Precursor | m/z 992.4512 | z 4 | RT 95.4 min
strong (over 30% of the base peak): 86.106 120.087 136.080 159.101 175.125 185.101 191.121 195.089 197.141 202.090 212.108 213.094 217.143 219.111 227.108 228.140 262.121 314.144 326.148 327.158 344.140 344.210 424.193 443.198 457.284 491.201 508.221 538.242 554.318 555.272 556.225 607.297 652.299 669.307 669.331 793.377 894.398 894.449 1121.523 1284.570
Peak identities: {"424.193": "b4-H2O", "491.201": "y4-NH3", "508.221": "y4", "538.242": "b5-H2O", "607.297": "y5", "652.299": "b6-NH3", "669.331": "b6", "793.377": "y6", "894.398": "y7", "1121.523": "y9"}
Ranking:
* DPQTNLPNPDMVWDFWSNVPESLYQVTWVMSDR (0.60)
Neutral mass: 3965.776 Da

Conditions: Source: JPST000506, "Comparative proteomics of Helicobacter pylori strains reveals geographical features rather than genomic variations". Experimental condition: organism: Helicobacter pylori. Protease: trypsin.